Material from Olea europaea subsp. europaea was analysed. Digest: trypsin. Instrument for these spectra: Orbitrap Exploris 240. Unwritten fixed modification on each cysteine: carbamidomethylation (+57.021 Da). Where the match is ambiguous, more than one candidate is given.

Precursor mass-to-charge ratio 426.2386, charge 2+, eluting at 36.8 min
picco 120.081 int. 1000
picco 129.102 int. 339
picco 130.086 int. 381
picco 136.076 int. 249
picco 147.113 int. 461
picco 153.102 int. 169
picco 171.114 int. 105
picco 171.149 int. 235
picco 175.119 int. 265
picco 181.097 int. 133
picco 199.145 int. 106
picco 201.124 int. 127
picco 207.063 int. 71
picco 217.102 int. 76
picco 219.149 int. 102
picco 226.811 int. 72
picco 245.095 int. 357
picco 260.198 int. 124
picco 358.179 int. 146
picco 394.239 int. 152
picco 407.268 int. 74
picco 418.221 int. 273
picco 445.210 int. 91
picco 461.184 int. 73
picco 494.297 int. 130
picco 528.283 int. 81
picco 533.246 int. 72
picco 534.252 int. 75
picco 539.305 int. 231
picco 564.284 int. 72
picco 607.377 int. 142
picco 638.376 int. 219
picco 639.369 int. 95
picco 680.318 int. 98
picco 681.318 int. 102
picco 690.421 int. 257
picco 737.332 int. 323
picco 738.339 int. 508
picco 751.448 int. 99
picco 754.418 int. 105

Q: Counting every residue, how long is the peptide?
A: 7 residues long.

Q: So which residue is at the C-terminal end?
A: That is lysine (K).

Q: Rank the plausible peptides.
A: {"PM(ox)LSFLK": "near certain"}

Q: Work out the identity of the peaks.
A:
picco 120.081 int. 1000 imm(F)
picco 129.102 int. 339 y1-H2O
picco 130.086 int. 381 y1-NH3
picco 136.076 int. 249 n/a
picco 147.113 int. 461 y1
picco 153.102 int. 169 n/a
picco 171.114 int. 105 n/a
picco 171.149 int. 235 n/a
picco 175.119 int. 265 n/a
picco 181.097 int. 133 b2-CH4SO
picco 199.145 int. 106 n/a
picco 201.124 int. 127 n/a
picco 207.063 int. 71 n/a
picco 217.102 int. 76 a2
picco 219.149 int. 102 n/a
picco 226.811 int. 72 n/a
picco 245.095 int. 357 b2
picco 260.198 int. 124 y2
picco 358.179 int. 146 b3
picco 394.239 int. 152 precursor-CH4SO^2+
picco 407.268 int. 74 y3
picco 418.221 int. 273 n/a
picco 445.210 int. 91 b4
picco 461.184 int. 73 n/a
picco 494.297 int. 130 y4
picco 528.283 int. 81 b5-CH4SO
picco 533.246 int. 72 n/a
picco 534.252 int. 75 n/a
picco 539.305 int. 231 n/a
picco 564.284 int. 72 n/a
picco 607.377 int. 142 y5
picco 638.376 int. 219 n/a
picco 639.369 int. 95 n/a
picco 680.318 int. 98 n/a
picco 681.318 int. 102 n/a
picco 690.421 int. 257 y6-CH4SO
picco 737.332 int. 323 n/a
picco 738.339 int. 508 n/a
picco 751.448 int. 99 n/a
picco 754.418 int. 105 y6

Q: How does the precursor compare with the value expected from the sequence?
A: Against the calculated m/z of 426.2384, the error is +0.5 ppm.

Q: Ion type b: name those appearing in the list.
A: b2, b3 and b4.